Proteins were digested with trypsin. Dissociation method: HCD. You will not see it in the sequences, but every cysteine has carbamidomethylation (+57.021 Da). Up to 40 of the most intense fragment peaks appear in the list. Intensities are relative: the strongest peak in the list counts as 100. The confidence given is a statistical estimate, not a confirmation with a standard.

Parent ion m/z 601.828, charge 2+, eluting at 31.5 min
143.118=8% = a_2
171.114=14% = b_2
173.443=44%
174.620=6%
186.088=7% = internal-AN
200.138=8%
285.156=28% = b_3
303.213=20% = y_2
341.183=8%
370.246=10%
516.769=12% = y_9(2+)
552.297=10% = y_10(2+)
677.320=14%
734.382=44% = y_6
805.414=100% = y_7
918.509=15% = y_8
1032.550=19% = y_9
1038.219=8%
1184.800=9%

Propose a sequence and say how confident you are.
  VANIASTQDRK	99%